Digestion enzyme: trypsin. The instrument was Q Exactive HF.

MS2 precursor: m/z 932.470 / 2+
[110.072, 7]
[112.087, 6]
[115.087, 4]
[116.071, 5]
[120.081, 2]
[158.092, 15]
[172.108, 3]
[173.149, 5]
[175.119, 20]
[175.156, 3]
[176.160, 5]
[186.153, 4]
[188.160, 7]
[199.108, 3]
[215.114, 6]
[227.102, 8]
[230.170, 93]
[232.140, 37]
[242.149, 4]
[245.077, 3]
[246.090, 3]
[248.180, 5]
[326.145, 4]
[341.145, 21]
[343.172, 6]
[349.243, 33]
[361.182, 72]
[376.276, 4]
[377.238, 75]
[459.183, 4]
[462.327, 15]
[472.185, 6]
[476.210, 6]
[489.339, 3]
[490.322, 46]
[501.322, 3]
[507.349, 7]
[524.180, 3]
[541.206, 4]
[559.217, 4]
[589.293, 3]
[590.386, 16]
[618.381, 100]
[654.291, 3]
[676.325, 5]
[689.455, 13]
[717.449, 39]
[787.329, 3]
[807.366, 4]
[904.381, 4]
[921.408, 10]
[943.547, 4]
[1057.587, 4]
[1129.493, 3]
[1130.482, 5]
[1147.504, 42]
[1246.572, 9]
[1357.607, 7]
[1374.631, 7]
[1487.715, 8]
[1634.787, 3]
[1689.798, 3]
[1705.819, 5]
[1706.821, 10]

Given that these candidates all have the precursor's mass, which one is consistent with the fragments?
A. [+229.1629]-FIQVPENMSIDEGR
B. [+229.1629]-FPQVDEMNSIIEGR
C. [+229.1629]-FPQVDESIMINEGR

Answer: A ([+229.1629]-FIQVPENMSIDEGR). Matching the b and y ions to the spectrum gives 18 for A, 5 for B and 5 for C.

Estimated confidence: very strong, 99%
Fragment ions:
  175.119 y1
  232.140 y2
  361.182 y3
  476.210 y4
  589.293 y5
  676.325 y6
  807.366 y7
  921.408 y8
  1147.504 y10
  1246.572 y11
  1374.631 y12
  1487.715 y13
  377.238 b1
  490.322 b2
  618.381 b3
  717.449 b4
  943.547 b6
  1057.587 b7
  158.092 y1-NH3
  215.114 y2-NH3
  343.172 y3-H2O
  459.183 y4-NH3
  904.381 y8-NH3
  1129.493 y10-H2O
  1130.482 y10-NH3
  1357.607 y12-NH3
  349.243 a1
  462.327 a2
  590.386 a3
  689.455 a4
  199.108 int PE-CO
  227.102 int PE
  242.149 int IQ
  245.077 int DE
  246.090 int NM
  341.145 int PEN
  472.185 int PENM
  559.217 int PENMS
  112.087 imm. R-NH3
  120.081 imm. F
  230.170 tag ion